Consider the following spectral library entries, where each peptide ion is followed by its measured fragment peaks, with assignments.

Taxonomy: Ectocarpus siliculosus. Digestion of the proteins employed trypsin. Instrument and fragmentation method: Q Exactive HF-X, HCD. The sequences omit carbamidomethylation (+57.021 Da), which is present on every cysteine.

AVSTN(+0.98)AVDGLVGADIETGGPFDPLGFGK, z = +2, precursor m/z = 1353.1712
204.134	10	y2
302.285	12	?
408.224	21	y4
474.220	11	b5
527.247	10	b6-H2O
545.257	9	b6
618.359	100	y6
644.315	10	b7
723.333	9	?
733.388	12	y7
741.350	9	b8-H2O
759.347	11	b8
858.410	7	?
911.443	8	b10-H2O
929.454	9	b10
977.507	17	y9
1029.509	8	?
1034.524	10	y10
1035.550	14	?
1061.450	8	?
1091.539	18	y11
1092.558	18	?
1192.590	18	y12
1193.608	19	?
1321.650	14	y13
1322.651	20	y13 isotope
1323.636	8	?
1434.717	10	y14
1435.726	12	y14 isotope
1549.740	9	y15
1550.755	18	?
1621.799	15	?
1677.808	31	y17
1678.810	75	?
1680.794	9	?
1776.884	13	y18
1777.888	28	?
1947.964	18	?
2063.041	19	?
2064.005	13	?
Confidence: 95%